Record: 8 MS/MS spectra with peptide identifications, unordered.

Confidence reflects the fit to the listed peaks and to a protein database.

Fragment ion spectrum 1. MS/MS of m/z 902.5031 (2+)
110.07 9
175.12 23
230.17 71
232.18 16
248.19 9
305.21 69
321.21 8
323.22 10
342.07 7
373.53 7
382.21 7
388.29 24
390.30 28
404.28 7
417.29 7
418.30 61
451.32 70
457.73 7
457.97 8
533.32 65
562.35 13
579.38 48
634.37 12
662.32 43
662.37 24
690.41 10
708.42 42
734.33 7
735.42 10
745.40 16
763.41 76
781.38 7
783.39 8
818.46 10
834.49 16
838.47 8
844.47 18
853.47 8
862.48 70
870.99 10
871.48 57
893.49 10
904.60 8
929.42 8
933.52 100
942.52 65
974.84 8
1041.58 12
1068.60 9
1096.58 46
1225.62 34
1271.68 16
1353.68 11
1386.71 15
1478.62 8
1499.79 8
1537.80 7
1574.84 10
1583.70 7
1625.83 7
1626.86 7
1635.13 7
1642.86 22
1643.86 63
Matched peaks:
| m/z | ion |
|---|---|
| 451.32 | y1 +K(tmtpro) |
| 579.38 | y2 +Q |
| 708.42 | y3 +E |
| 871.48 | y4 +Y |
| 942.52 | y5 +A |
| 1271.68 | y8 +ETV |
| 1386.71 | y9 +D |
| 418.30 | b1 +(tmtpro)-L |
| 533.32 | b2 +D |
| 662.37 | b3 +E |
| 763.41 | b4 +T |
| 862.48 | b5 +V |
| 933.52 | b6 +A |
| 1096.58 | b7 +Y |
| 1225.62 | b8 +E |
| 1353.68 | b9 +Q |
| 562.35 | y2-NH3 |
| 690.41 | y3-H2O |
| 853.47 | y4-H2O |
| 745.40 | b4-H2O |
| 844.47 | b5-H2O |
| 390.30 | a1 |
| 634.37 | a3 |
| 735.42 | a4 |
| 834.49 | a5 |
| 305.21 | whole tag |
Shortlist: {"(tmtpro)-LDETVAYEQK(tmtpro)": "very strong"}
Theoretical neutral mass: 1802.9911 Da
Intensity explained: 66%
Species: Mus musculus
Neutral mass: 1802.992 Da

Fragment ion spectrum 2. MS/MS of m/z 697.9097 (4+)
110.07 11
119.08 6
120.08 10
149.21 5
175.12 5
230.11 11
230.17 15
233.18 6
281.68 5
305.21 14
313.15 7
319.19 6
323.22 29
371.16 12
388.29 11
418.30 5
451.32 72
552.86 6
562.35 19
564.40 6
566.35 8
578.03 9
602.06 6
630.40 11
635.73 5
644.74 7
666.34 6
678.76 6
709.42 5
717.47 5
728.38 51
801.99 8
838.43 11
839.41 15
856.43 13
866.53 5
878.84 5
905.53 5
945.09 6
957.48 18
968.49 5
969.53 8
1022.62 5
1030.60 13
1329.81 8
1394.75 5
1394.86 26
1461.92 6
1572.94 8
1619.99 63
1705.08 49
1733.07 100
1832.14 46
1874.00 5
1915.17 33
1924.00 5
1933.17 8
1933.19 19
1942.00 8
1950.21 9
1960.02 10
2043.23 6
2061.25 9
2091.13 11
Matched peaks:
| m/z | ion |
|---|---|
| 451.32 | y1 +K[+304.2071] |
| 728.38 | y3 +C[+45.9877]Q |
| 856.43 | y4 +Q |
| 957.48 | y5 +T |
| 552.86 | b4²⁺ |
| 1461.92 | b7 +PLF |
| 1619.99 | b9 +TG |
| 1733.07 | b10 +L |
| 1832.14 | b11 +V |
| 1933.19 | b12 +T |
| 2061.25 | b13 +Q |
| 562.35 | y2-NH3 |
| 281.68 | y2-NH3²⁺ |
| 838.43 | y4-H2O |
| 839.41 | y4-NH3 |
| 801.99 | b9-NH3²⁺ |
| 1915.17 | b12-H2O |
| 2043.23 | b13-H2O |
| 1022.62 | b13-NH3²⁺ |
| 1705.08 | a10 |
| 230.11 | internal-TQ |
| 120.08 | imm. F |
| 305.21 | whole tag |
Shortlist: {"[+304.2071]-RPNK[+304.2071]PLFTGLVTQC[+45.9877]QK[+304.2071]": "strong"}
Species: Mus musculus
Neutral mass: 2787.610 Da

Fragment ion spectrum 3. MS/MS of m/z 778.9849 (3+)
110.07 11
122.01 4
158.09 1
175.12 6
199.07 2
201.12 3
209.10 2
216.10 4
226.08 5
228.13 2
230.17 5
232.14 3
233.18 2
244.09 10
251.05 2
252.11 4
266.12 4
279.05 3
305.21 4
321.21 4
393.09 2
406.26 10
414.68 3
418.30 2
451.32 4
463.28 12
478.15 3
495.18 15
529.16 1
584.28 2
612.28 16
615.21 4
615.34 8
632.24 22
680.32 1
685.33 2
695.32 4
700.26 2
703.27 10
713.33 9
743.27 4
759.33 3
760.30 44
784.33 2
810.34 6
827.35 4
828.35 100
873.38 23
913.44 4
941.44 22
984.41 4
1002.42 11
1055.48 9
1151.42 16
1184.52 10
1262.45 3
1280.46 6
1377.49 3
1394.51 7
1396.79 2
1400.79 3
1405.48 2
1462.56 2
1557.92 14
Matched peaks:
| m/z | ion |
|---|---|
| 175.12 | y1 +R |
| 232.14 | y2 +G |
| 495.18 | y4 +NC[+45.9877] |
| 632.24 | y5 +H |
| 703.27 | y6 +A |
| 760.30 | y7 +G |
| 873.38 | y8 +I |
| 1002.42 | y9 +E |
| 1151.42 | y10 +C[+45.9877] |
| 1280.46 | y11 +E |
| 1394.51 | y12 +N |
| 406.26 | b1 +[+304.2071]-T |
| 463.28 | b2 +G |
| 612.28 | b3 +C[+45.9877] |
| 713.33 | b4 +T |
| 828.35 | b5 +D |
| 941.44 | b6 +I |
| 1055.48 | b7 +N |
| 1184.52 | b8 +E |
| 1462.56 | b10 +C[+45.9877]E |
| 158.09 | y1-NH3 |
| 478.15 | y4-NH3 |
| 615.21 | y5-NH3 |
| 743.27 | y7-NH3 |
| 984.41 | y9-H2O |
| 1262.45 | y11-H2O |
| 1377.49 | y12-NH3 |
| 695.32 | b4-H2O |
| 810.34 | b5-H2O |
| 584.28 | a3 |
| 685.33 | a4 |
| 913.44 | a6 |
| 209.10 | internal-AH |
| 216.10 | internal-NE-CO |
| 226.08 | internal-NE-H2O |
| 228.13 | internal-IN |
| 244.09 | internal-NE |
| 251.05 | internal-C[+45.9877]T |
| 252.11 | internal-HN |
| 266.12 | internal-GAH |
| 279.05 | internal-EC[+45.9877] |
| 393.09 | internal-NEC[+45.9877] |
| 110.07 | imm. H |
| 305.21 | whole tag |
Shortlist: {"[+304.2071]-TGC[+45.9877]TDINEC[+45.9877]EIGAHNC[+45.9877]GR": "strong"}
Species: Mus musculus
Neutral mass: 2333.933 Da

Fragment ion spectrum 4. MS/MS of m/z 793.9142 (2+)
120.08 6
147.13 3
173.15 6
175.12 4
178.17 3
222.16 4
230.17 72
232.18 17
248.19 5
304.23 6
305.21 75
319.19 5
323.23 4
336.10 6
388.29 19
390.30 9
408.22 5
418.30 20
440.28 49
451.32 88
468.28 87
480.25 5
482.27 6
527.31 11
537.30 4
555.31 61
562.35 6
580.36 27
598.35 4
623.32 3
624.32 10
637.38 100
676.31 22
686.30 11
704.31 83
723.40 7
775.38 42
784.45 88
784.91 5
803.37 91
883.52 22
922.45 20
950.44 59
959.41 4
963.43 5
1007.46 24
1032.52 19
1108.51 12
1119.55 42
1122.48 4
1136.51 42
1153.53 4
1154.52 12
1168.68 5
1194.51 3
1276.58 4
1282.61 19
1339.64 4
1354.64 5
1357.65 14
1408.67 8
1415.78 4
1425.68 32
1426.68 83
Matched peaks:
| m/z | ion |
|---|---|
| 451.32 | y1 +K[+304.2071] |
| 580.36 | y2 +E |
| 637.38 | y3 +G |
| 784.45 | y4 +F |
| 883.52 | y5 +V |
| 1032.52 | y6 +C[+45.9877] |
| 1119.55 | y7 +S |
| 468.28 | b1 +[+304.2071]-Y |
| 555.31 | b2 +S |
| 704.31 | b3 +C[+45.9877] |
| 803.37 | b4 +V |
| 950.44 | b5 +F |
| 1007.46 | b6 +G |
| 1136.51 | b7 +E |
| 562.35 | y2-H2O |
| 537.30 | b2-H2O |
| 686.30 | b3-H2O |
| 440.28 | a1 |
| 527.31 | a2 |
| 676.31 | a3 |
| 775.38 | a4 |
| 922.45 | a5 |
| 1108.51 | a7 |
| 784.91 | precursor-H2O²⁺ |
| 336.10 | internal-SC[+45.9877]V |
| 120.08 | imm. F |
| 305.21 | whole tag |
Shortlist: {"[+304.2071]-YSC[+45.9877]VFGEK[+304.2071]": "strong"}
Species: Mus musculus
Neutral mass: 1585.814 Da

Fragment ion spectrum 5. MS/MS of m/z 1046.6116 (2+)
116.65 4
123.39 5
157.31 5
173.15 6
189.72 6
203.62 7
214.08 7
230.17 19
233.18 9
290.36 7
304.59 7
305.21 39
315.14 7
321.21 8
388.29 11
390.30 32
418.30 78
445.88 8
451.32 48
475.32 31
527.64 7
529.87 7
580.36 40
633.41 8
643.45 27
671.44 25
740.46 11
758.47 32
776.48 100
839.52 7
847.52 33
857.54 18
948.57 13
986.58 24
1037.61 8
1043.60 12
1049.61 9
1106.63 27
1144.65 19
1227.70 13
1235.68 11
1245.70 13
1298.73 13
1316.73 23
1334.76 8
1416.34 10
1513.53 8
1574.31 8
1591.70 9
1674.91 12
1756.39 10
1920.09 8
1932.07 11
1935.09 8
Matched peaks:
| m/z | ion |
|---|---|
| 451.32 | y1 +K(tmtpro) |
| 580.36 | y2 +E |
| 776.48 | y4 +PV |
| 847.52 | y5 +A |
| 948.57 | y6 +T |
| 1049.61 | y7 +T |
| 1106.63 | y8 +G |
| 1235.68 | y9 +E |
| 1674.91 | y14 |
| 418.30 | b1 +(tmtpro)-L |
| 475.32 | b2 +G |
| 671.44 | b4 +PV |
| 758.47 | b5 +S |
| 857.54 | b6 +V |
| 986.58 | b7 +E |
| 1043.60 | b8 +G |
| 1144.65 | b9 +T |
| 1245.70 | b10 +T |
| 1316.73 | b11 +A |
| 740.46 | b5-H2O |
| 839.52 | b6-H2O |
| 1298.73 | b11-H2O |
| 390.30 | a1 |
| 643.45 | a4 |
| 1037.61 | precursor-H2O²⁺ |
| 305.21 | whole tag |
Shortlist: {"(tmtpro)-LGPVSVEGTTAPVEK(tmtpro)": "very strong"}
Theoretical neutral mass: 2091.2073 Da
Intensity explained: 75%
Neutral mass: 2091.209 Da

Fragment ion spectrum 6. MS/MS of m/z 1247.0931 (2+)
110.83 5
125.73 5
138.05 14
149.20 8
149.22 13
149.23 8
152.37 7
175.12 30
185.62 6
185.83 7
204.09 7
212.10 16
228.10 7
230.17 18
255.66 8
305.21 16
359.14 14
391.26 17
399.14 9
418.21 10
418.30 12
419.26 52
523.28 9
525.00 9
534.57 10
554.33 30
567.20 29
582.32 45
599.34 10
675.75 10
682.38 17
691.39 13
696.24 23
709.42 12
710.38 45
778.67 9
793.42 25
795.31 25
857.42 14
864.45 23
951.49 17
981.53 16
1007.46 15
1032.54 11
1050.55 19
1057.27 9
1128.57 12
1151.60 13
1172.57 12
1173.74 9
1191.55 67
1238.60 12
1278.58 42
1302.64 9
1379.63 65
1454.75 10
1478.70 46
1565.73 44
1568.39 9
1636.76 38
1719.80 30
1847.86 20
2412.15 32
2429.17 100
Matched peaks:
| m/z | ion |
|---|---|
| 175.12 | y1 +R |
| 418.21 | y4 +GGE |
| 567.20 | y5 +C[+45.9877] |
| 696.24 | y6 +E |
| 795.31 | y7 +V |
| 1007.46 | y9 +LV |
| 1191.55 | y11 +PS |
| 1278.58 | y12 +S |
| 1379.63 | y13 +T |
| 1478.70 | y14 +V |
| 1565.73 | y15 +S |
| 1636.76 | y16 +A |
| 419.26 | b1 +[+304.2071]-N |
| 582.32 | b2 +Y |
| 710.38 | b3 +Q |
| 857.42 | b4 +M[+15.9949] |
| 1302.64 | b9 |
| 1719.80 | y17-CH4SO |
| 1847.86 | y18-CH4SO |
| 793.42 | b4-CH4SO |
| 864.45 | b5-CH4SO |
| 951.49 | b6-CH4SO |
| 1050.55 | b7-CH4SO |
| 1151.60 | b8-CH4SO |
| 391.26 | a1 |
| 554.33 | a2 |
| 682.38 | a3 |
| 305.21 | whole tag |
Shortlist: {"[+304.2071]-NYQM[+15.9949]ASVTSPSLVVEC[+45.9877]GGER": "strong"}
Species: Mus musculus
Neutral mass: 2492.172 Da

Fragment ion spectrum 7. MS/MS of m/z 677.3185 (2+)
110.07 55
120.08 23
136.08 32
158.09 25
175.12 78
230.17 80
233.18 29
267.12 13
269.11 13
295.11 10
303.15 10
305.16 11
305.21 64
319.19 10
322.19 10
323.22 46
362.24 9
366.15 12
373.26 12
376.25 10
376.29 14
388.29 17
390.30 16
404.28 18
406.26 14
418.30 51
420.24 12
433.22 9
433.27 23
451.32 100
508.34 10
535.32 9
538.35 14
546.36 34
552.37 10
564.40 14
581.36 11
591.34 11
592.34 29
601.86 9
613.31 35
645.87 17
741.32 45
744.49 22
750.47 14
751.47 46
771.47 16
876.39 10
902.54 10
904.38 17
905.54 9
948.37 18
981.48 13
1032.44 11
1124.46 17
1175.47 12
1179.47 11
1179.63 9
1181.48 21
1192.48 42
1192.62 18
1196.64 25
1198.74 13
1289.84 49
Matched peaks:
| m/z | ion |
|---|---|
| 175.12 | y1 +R |
| 322.19 | y2 +F |
| 613.31 | y4 +YQ |
| 948.37 | y7 +GC[+45.9877]E |
| 406.26 | b1 +[+304.2071]-T |
| 741.32 | b4 +GC[+45.9877]E |
| 904.38 | b5 +Y |
| 1032.44 | b6 +Q |
| 158.09 | y1-NH3 |
| 305.16 | y2-NH3 |
| 433.22 | y3-NH3 |
| 876.39 | a5 |
| 120.08 | imm. F |
| 136.08 | imm. Y |
| 305.21 | whole tag |
Shortlist: {"[+304.2071]-TGC[+45.9877]EYQFR": "strong"}
Species: Mus musculus
Neutral mass: 1352.622 Da

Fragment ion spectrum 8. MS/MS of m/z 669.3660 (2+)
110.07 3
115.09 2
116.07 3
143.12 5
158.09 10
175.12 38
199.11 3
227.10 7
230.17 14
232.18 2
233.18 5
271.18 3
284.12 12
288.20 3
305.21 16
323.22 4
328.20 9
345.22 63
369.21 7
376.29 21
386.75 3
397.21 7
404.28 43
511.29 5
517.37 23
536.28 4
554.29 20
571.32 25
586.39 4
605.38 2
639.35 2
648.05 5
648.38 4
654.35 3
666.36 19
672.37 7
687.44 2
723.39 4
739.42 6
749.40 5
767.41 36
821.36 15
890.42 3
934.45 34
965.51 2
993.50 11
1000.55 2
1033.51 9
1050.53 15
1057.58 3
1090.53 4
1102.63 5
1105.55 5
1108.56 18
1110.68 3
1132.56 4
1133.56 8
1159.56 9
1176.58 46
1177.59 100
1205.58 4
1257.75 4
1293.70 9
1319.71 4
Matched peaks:
| m/z | ion |
|---|---|
| 175.12 | y1 +R |
| 288.20 | y2 +I |
| 345.22 | y3 +G |
| 571.32 | y5 +PE |
| 672.37 | y6 +T |
| 821.36 | y7 +C[+45.9877] |
| 934.45 | y8 +L |
| 404.28 | b1 +[+304.2071]-V |
| 517.37 | b2 +L |
| 666.36 | b3 +C[+45.9877] |
| 767.41 | b4 +T |
| 993.50 | b6 +PE |
| 1050.53 | b7 +G |
| 158.09 | y1-NH3 |
| 271.18 | y2-NH3 |
| 328.20 | y3-NH3 |
| 554.29 | y5-NH3 |
| 654.35 | y6-H2O |
| 749.40 | b4-H2O |
| 376.29 | a1 |
| 739.42 | a4 |
| 965.51 | a6 |
| 199.11 | internal-TP |
| 227.10 | internal-PE |
| 284.12 | internal-PEG |
| 397.21 | internal-PEGI |
| 305.21 | whole tag |
Shortlist: {"[+304.2071]-VLC[+45.9877]TPEGIR": "strong"}
Species: Mus musculus
Neutral mass: 1336.717 Da

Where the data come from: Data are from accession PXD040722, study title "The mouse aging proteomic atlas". Sample organism: Mus musculus. Protease for the digest: trypsin. Measured on Orbitrap Fusion Lumos.